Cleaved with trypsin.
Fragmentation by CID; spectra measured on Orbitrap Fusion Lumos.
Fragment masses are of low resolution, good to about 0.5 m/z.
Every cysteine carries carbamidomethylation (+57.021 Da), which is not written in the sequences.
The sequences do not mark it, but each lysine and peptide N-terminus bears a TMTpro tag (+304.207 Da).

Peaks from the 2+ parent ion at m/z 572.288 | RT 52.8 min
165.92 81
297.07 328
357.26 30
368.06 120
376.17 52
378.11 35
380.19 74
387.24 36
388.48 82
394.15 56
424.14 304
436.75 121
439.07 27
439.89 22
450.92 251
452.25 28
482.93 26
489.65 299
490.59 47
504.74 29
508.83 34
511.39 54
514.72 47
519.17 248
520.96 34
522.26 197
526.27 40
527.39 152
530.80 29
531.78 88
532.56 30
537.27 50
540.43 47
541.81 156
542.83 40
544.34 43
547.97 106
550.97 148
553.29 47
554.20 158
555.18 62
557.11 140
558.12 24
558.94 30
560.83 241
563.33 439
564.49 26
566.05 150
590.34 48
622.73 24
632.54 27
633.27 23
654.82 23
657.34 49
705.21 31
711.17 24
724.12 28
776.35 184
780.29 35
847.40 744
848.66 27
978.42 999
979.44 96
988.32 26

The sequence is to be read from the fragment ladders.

The precursor sits at m/z 572.288 with charge 2+, so the neutral mass is 1142.561 Da.

y series, read from the C-terminus, beginning at water plus a proton (19.018):
y1 165.92: +146.90 = a gap consistent with F, or M(+15.99)
y2 297.07: +131.15 = M
y3 368.06: +70.99 = A
y4 439.07: +71.01 = A
y5 554.20: +115.13 = D
Remaining mass between the last y ion and MH+: 589.37 = a mass that would fit E + R, or V + W, after taking off the terminal +304.21

b series, N-terminal residue first, counted from a proton (1.007):
b1 376.17: +375.16 = A with the terminal +304.21
b3 590.34: +214.17 = a mass that would fit D + V, or L/I + T
b 776.35: +186.01 = a mass that would fit W, or A + D, or E + G, or S + V
b 847.40: +71.05 = A
b 978.42: +131.02 = M
From the final b ion to the full peptide (MH+, water subtracted): 147.14 = a gap consistent with F, or M(+15.99)

Sequence with mass gaps: A<214.17>DAAM<146.90>.

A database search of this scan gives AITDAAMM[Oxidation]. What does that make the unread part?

214.17: IT, 214.132 by calculation
146.90: M[Oxidation], 147.035 by calculation
Its calculated mass is 1142.564 Da, and the precursor gives 1142.561.

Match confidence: 0.98
Marked peaks: 165.92 -> y1, 297.07 -> y2, 368.06 -> y3, 376.17 -> b1, 439.07 -> y4, 554.20 -> y5, 555.18 -> y5 M+1, 563.33 -> parent-H2O++, 590.34 -> b3, 776.35 -> b5, 847.40 -> b6, 978.42 -> b7, 979.44 -> b7 M+1